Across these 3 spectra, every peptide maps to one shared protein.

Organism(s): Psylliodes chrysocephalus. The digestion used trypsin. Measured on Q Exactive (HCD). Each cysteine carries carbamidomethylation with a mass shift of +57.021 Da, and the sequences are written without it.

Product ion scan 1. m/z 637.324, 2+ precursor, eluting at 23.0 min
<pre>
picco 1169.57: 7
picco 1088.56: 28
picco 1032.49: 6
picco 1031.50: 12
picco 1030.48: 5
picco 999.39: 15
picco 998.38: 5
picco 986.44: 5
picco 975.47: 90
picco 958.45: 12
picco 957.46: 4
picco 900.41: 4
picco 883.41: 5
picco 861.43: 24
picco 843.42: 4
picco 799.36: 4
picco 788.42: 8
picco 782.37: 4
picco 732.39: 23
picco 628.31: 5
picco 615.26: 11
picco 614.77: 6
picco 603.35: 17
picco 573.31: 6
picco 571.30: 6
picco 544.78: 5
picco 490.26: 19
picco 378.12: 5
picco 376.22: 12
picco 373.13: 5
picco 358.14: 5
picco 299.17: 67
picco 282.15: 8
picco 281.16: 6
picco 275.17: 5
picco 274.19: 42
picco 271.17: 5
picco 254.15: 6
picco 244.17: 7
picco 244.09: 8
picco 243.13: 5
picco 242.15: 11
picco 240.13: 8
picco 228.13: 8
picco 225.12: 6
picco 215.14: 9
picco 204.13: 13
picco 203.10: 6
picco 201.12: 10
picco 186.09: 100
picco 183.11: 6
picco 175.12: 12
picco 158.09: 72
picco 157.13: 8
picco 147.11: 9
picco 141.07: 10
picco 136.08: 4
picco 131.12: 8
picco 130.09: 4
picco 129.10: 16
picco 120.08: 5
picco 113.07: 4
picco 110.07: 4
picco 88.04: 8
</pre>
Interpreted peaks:
y1-H2O	129.10
y1-NH3	130.09
y1	147.11
a2	158.09
b2	186.09
y2	204.13
internal-EL-CO	215.14
internal-EL-H2O	225.12
internal-IN	228.13
internal-EL	243.13
internal-NE	244.09
a3	271.17
y3	275.17
b3-H2O	281.16
b3-NH3	282.15
b3	299.17
internal-NEE	373.13
y4	376.22
y5	490.26
y10++	544.78
y11-H2O++	571.30
y6	603.35
y7	732.39
y8-H2O	843.42
y8	861.43
y9-H2O	957.46
y9-NH3	958.45
y9	975.47
y10	1088.56
Candidate sequences:
  NAINEELNTAGK, probability 99%

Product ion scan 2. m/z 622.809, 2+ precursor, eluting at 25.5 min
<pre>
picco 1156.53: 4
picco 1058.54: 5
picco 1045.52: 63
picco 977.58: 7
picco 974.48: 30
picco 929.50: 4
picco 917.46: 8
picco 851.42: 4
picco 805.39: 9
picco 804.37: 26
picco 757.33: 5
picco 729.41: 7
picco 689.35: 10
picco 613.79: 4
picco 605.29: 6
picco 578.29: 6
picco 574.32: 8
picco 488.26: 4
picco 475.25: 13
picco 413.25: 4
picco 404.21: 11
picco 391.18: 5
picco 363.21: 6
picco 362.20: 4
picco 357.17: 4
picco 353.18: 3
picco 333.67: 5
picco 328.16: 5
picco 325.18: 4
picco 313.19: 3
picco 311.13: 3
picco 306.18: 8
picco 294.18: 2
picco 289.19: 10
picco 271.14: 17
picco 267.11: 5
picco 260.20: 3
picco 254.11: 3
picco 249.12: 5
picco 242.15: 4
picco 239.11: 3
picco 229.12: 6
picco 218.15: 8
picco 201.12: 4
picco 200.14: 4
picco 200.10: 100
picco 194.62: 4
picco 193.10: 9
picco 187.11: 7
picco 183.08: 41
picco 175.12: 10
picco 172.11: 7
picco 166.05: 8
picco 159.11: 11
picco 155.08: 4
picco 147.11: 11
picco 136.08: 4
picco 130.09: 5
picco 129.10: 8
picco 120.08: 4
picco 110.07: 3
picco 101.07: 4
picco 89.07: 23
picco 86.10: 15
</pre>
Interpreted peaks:
immonium L/I	86.10
immonium Q	101.07
y1-H2O	129.10
y1-NH3	130.09
y1	147.11
a2	172.11
b2-NH3	183.08
b2	200.10
y2-NH3	201.12
y2	218.15
internal-LD	229.12
internal-AGL	242.15
b3-NH3	254.11
b3	271.14
y3	289.19
b4-NH3	311.13
b4	328.16
y4	404.21
y5	475.25
y6	574.32
y12-H2O++	578.29
y7	689.35
y8	804.37
y9	917.46
y10	974.48
y11	1045.52
Candidate sequences:
  AQAGLDDVADAAK, probability 99%

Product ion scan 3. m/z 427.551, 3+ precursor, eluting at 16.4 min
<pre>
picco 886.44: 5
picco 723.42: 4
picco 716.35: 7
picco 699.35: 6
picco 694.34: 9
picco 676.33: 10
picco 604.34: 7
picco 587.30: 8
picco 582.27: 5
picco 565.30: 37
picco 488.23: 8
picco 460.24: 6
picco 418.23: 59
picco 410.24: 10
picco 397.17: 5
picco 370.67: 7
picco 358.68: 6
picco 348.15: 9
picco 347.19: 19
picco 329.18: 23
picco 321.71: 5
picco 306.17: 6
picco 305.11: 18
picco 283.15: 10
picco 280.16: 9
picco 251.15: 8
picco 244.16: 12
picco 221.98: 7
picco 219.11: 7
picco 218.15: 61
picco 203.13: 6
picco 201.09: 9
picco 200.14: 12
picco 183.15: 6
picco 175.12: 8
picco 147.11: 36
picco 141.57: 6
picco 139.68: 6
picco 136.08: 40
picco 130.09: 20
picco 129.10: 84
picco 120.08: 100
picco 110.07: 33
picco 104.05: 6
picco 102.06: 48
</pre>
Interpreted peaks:
immonium E	102.06
immonium F	120.08
y1-H2O	129.10
y1-NH3	130.09
y1	147.11
y2-H2O	200.14
internal-AE	201.09
y2	218.15
internal-FA	219.11
y5++	283.15
y3-H2O	329.18
y3	347.19
internal-EFA	348.15
b6++	358.68
y4	418.23
internal-KETE	488.23
y5	565.30
b5	587.30
y6-H2O	676.33
y6	694.34
b6	716.35
Candidate sequences:
  VKETEEFAEAK, probability 99%

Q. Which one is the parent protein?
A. Uncharacterized protein (PSYICH_LOCUS7382, A0A9P0GE83).

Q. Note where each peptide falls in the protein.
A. NAINEELNTAGK (67-78), VKETEEFAEAK (135-145), AQAGLDDVADAAK (1107-1119).

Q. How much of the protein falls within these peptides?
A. The coverage comes to 36 of 1130 residues, or 3%.